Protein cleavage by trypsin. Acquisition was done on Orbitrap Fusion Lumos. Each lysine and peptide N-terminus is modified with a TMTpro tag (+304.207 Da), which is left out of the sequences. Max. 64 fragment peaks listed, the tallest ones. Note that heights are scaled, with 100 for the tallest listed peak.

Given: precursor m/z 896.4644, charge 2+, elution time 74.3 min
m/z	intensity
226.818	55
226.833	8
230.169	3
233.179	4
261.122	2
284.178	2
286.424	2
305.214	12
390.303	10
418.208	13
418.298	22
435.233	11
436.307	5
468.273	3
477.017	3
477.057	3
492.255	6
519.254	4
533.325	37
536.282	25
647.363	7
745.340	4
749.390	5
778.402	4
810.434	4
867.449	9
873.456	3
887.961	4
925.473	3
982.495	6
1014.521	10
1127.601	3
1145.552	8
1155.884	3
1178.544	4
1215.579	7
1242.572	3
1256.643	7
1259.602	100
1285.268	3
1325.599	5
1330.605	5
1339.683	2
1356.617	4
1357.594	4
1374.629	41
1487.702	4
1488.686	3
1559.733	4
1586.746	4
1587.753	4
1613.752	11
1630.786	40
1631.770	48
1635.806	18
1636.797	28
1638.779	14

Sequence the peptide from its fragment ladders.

Taking the precursor at m/z 896.4644 with its charge of 2+, we get a neutral mass of 1790.914 Da.

y series (read from the C-terminus; start 19.018, water plus a proton):
y 435.233: +416.215 = a gap, left open
y 536.282: +101.049 = T
y 778.402: +242.120 = a gap that fits E + L/I, or N + Q (order open)
y 925.473: +147.071 = F
y 982.495: +57.022 = G
y 1145.552: +163.057 = Y
y 1259.602: +114.050 = N
y 1374.629: +115.027 = tentatively D
Spacing between the final y ion and MH+: 417.29 = L/I with the terminal +304.21

Series: b; read from: N-terminus; start: a proton (1.007):
b1 418.298: +417.291 = L/I with the terminal +304.21
b2 533.325: +115.027 = tentatively D
b3 647.363: +114.038 = N
b4 810.434: +163.071 = Y
b5 867.449: +57.015 = G
b6 1014.521: +147.072 = F
b7 1127.601: +113.080 = L/I
b8 1256.643: +129.042 = E

Together the steps give L[115.027 Da]NYGFLET[416.215 Da], with each open stretch written as its mass. Mass does not tell L from I, so L stands for either.

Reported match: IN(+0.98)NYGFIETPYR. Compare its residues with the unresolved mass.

The gap of 115.027 is N(+0.98), calculated 115.027.
The gap of 416.215 is PYR, calculated 416.217.
Total: 1790.916 Da calculated, 1790.914 Da from the precursor.

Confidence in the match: almost certain, 99%
Peaks accounted for: 261.122 is int(PY) | 305.214 is cleaved tag | 390.303 is a1 | 418.208 is y3-17 | 418.298 is b1 | 435.233 is y3 | 519.254 is y4-17 | 533.325 is b2 | 536.282 is y4 | 647.363 is b3 | 778.402 is y6 | 810.434 is b4 | 867.449 is b5 | 925.473 is y7 | 982.495 is y8 | 1014.521 is b6 | 1127.601 is b7 | 1145.552 is y9 | 1242.572 is y10-17 | 1256.643 is b8 | 1259.602 is y10 | 1339.683 is b9-18 | 1356.617 is y11-18 | 1357.594 is y11-17 | 1374.629 is y11